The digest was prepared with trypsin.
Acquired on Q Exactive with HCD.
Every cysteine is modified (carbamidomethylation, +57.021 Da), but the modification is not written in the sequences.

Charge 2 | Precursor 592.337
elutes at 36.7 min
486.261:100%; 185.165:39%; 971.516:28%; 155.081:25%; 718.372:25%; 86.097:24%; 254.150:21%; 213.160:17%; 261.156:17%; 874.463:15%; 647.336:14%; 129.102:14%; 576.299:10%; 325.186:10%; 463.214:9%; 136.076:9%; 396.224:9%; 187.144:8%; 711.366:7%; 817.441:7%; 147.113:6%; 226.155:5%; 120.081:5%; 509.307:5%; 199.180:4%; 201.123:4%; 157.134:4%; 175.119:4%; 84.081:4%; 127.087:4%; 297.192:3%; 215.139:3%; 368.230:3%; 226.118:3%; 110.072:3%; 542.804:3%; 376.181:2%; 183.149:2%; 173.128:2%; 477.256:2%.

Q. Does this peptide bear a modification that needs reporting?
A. No.

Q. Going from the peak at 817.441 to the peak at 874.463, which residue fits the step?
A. The residue matching the gap of 57.022 is glycine (G), residue mass 57.021.

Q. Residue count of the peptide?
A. 12 residues long.

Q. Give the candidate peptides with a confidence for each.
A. VLPGVAALSDNK - confident

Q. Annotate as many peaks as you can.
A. immonium K-NH3 (84.081), immonium L/I (86.097), internal PG-CO (127.087), y1-H2O+ (129.102), y1+ (147.113), internal PG (155.081), internal LS-CO (173.128), a2+ (185.165), internal LS (201.123), b2+ (213.160), internal PGV (254.150), y2+ (261.156), internal PGVA (325.186), y3+ (376.181), internal PGVAA (396.224), y4+ (463.214), y10-H2O++ (477.256), y10++ (486.261), internal PGVAAL (509.307), y11++ (542.804), y5+ (576.299), y6+ (647.336), y7+ (718.372), y8+ (817.441), y9+ (874.463), y10+ (971.516)

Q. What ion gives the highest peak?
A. m/z 486.261 is y10++: the last 10 residues (PGVAALSDNK), charge 2+.

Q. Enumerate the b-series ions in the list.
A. b2.